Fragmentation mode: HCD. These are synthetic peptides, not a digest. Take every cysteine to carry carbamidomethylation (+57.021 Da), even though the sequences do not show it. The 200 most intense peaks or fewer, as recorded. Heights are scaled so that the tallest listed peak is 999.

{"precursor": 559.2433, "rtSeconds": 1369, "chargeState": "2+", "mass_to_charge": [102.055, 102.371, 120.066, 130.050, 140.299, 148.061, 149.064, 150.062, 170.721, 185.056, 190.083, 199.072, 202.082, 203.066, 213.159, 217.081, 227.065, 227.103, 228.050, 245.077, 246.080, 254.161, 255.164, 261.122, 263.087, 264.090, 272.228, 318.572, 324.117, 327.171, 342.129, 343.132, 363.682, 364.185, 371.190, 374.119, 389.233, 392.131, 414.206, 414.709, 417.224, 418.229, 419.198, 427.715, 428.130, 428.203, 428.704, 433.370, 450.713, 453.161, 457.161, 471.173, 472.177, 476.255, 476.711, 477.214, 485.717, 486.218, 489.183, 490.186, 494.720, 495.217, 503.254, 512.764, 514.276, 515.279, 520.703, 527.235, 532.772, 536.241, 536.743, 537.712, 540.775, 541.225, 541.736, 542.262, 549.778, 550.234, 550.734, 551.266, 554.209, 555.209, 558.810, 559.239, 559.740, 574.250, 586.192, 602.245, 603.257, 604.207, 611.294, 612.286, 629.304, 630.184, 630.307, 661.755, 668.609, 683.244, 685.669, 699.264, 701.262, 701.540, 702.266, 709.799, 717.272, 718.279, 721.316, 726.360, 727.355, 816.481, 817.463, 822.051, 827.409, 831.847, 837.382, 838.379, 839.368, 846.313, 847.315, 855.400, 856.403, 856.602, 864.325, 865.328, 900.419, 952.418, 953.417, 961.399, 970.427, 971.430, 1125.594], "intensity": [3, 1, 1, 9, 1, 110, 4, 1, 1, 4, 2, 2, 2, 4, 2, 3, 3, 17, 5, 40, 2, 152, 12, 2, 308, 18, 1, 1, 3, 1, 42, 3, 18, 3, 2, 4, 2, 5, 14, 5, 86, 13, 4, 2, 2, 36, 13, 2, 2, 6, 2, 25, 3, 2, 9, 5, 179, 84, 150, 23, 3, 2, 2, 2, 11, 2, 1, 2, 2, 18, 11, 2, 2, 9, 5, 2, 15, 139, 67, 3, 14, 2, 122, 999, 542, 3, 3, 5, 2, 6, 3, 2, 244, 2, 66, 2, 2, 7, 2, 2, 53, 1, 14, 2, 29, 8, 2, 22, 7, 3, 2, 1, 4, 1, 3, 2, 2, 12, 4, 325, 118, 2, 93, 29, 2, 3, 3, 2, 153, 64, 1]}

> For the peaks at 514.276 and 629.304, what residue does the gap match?
The gap amounts to 115.028; the matching residue is aspartate (D) at residue mass 115.027.

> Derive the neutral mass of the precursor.
1116.472 Da, obtained as 2 × (m/z − 1.00728).

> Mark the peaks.
parent(2+) 559.24; parent(2+) M+1 559.74; b7 855.40; y2 263.09; b5 629.30; b8(2+) 485.72; b8 970.43; b2 254.16; y4 489.18; parent-18(2+) 550.23; b7 M+1 856.40; y1 148.06; y7 864.33; b3 417.22; b8(2+) M+1 486.22; parent-18(2+) M+1 550.73; b5 M+1 630.31; b8 M+1 971.43; y6 701.26; internal DPE 342.13; y2-18 245.08; b7(2+) 428.20; y7 M+1 865.33; y4-18 471.17; y4 M+1 490.19; b6 726.36; y2 M+1 264.09; b6(2+) 363.68; internal PE 227.10; internal PDPED 554.21; y6 M+1 702.27; b3 M+1 418.23; b7(2+) M+1 428.70; b2 M+1 255.16; y7-18 846.31; b4 514.28; y1-18 130.05; b8-18(2+) 476.71; y5 604.21; y3 392.13; b8-18(2+) M+1 477.21; y7-18 M+1 847.32; y3-18 374.12; y1 M+1 149.06; a7 827.41; b7-18(2+) 419.20; b5-18 611.29; y4-18 M+1 472.18; internal DPE M+1 343.13; b7-18 837.38; b8-18 952.42; imm. E 102.06; b6(2+) M+1 364.19; internal DPE-18 324.12; b8-18 M+1 953.42; b4 M+1 515.28; internal PDPED M+1 555.21; b7-18 M+1 838.38; y2-18 M+1 246.08; internal PY 261.12; a3 389.23

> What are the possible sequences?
{"RPYPDPEDE": "near certain, 99%"}

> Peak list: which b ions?
b2, b3, b4, b5, b6, b7 and b8.

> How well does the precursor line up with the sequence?
The error is -0.3 ppm, given a calculated m/z of 559.2435.